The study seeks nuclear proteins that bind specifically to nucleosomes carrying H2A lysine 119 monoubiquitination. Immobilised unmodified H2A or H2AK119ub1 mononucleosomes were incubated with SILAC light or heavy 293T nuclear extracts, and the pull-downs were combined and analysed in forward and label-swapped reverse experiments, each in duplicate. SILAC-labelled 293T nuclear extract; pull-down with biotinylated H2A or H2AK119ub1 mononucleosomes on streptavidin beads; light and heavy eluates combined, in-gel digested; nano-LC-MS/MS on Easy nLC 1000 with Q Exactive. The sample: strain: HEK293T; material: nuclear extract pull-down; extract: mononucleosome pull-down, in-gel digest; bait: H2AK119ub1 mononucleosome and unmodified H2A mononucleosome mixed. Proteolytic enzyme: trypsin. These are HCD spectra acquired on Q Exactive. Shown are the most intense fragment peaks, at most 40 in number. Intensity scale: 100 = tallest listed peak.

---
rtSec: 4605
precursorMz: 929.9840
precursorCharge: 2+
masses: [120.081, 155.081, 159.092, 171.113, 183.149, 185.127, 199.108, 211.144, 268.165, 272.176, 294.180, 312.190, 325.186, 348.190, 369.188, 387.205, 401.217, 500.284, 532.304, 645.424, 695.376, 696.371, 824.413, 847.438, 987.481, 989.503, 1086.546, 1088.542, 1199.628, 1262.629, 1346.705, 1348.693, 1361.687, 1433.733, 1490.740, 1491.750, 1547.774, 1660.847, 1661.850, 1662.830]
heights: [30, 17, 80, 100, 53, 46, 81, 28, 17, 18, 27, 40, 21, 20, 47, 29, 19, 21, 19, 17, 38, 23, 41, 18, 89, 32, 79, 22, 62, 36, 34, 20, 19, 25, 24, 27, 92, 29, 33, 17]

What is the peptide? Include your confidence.
TPLGGSFLVYESFLYR[Label:13C(6)15N(4)]
Match confidence: 0.99
Next best: none found

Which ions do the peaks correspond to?
171.113,a2
1547.774,y13
987.481,y7
199.108,b2
1086.546,y8
1199.628,y9
183.149,int PL-CO
185.127,y1
824.413,y6
312.190,b3
695.376,y5
1346.705,y10
1661.850,y14 isotope
120.081,immonium F
1660.847,y14
211.144,int PL
294.180,b3-H2O
1491.750,y12 isotope
1433.733,y11
1490.740,y12
325.186,int PLGG
348.190,y2
268.165,int PLG

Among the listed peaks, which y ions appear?
y1, y2, y5, y6, y7, y8, y9, y10, y11, y12, y13 and y14.